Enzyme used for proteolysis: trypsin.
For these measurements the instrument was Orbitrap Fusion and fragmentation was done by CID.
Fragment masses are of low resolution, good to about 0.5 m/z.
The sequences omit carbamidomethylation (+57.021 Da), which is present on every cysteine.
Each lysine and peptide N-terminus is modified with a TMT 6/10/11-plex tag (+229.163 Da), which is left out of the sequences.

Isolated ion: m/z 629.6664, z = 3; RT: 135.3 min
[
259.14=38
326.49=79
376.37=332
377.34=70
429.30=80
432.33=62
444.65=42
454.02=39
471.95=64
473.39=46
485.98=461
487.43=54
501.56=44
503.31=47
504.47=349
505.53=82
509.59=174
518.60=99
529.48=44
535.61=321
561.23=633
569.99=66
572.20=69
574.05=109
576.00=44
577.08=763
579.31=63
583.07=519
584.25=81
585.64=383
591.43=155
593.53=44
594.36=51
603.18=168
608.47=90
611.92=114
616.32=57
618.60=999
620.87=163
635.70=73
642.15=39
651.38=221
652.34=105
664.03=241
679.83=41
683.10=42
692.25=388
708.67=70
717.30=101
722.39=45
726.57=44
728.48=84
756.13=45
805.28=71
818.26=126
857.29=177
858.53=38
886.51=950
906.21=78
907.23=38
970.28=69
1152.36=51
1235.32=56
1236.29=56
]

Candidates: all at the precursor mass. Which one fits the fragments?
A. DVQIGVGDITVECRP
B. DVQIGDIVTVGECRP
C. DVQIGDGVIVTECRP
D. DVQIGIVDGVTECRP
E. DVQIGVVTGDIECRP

B; DVQIGDIVTVGECRP.

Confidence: secure, 99%
Peak identities: [(432.33, "y3"), (485.98, "b7^2+"), (535.61, "b8^2+"), (561.23, "y4"), (572.20, "b3"), (577.08, "b9-18^2+"), (585.64, "b9^2+"), (664.03, "b11^2+"), (717.30, "y6"), (722.39, "y13^2+"), (728.48, "b12^2+"), (818.26, "y7"), (857.29, "b6"), (886.51, "b14^2+")]